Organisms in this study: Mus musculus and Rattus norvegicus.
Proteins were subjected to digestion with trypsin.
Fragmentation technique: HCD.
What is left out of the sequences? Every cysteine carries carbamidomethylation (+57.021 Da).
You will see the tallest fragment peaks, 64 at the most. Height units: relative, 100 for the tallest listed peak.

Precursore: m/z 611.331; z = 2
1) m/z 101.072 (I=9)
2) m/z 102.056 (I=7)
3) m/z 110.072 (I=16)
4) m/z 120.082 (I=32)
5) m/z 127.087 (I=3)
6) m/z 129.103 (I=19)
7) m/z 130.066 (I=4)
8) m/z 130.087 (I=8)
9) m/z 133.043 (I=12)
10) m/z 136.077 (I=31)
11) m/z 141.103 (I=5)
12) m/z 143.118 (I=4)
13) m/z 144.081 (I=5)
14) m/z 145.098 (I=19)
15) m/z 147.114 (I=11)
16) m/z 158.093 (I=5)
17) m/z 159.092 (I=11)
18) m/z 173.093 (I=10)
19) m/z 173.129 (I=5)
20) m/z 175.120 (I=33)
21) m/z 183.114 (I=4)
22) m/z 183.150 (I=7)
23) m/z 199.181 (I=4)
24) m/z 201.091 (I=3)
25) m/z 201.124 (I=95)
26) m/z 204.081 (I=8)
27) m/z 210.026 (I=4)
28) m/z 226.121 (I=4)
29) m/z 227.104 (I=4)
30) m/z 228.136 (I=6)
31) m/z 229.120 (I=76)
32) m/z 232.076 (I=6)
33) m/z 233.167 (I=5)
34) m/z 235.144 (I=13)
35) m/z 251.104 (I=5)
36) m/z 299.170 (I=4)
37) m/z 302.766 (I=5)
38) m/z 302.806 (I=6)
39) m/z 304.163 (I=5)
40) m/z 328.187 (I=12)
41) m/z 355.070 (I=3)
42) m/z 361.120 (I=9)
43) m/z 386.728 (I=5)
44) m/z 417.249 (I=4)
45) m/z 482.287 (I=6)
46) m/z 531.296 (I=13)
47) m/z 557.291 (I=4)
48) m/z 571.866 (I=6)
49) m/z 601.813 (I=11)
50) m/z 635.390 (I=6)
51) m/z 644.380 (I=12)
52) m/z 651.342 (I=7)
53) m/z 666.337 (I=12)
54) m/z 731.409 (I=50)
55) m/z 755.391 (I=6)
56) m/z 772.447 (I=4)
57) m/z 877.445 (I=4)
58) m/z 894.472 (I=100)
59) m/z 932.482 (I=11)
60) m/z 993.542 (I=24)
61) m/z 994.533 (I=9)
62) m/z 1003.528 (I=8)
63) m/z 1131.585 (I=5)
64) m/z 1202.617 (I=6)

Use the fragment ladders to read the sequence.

Neutral mass 1220.647 Da (precursor m/z 611.331, 2+).

y series, read from the C-terminus, beginning at water plus a proton (19.018):
y1 175.120: +156.102 = R
y2 304.163: +129.043 = E
y3 417.249: +113.086 = L/I
y4 531.296: +114.047 = N
y5 644.380: +113.084 = L/I
y6 731.409: +87.029 = S
y7 894.472: +163.063 = Y
y8 993.542: +99.070 = V
Difference between MH+ and the last y ion: 228.11 = possibly D + L/I, or E + V, or M + P

Reading from the N-terminal end, the b series starts at a proton (1.007):
b2 229.120: +228.113 = possibly D + L/I, or E + V, or M + P
b3 328.187: +99.067 = V

So far the sequence reads <gap 228.113>VYSLNLER, with masses in place of the unread parts. Any L could be I.

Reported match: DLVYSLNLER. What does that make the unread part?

DL accounts for the 228.113 gap (calc. 228.111).
Peptide mass: 1220.640 Da (calculated).

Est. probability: 0.99
Ion assignments:
- 102.056: imm. E
- 136.077: imm. Y
- 158.093: y1-NH3+
- 175.120: y1+
- 201.124: a2+
- 228.136: int(LN)
- 229.120: b2+
- 251.104: int(YS)
- 304.163: y2+
- 328.187: b3+
- 417.249: y3+
- 531.296: y4+
- 644.380: y5+
- 731.409: y6+
- 877.445: y7-NH3+
- 894.472: y7+
- 993.542: y8+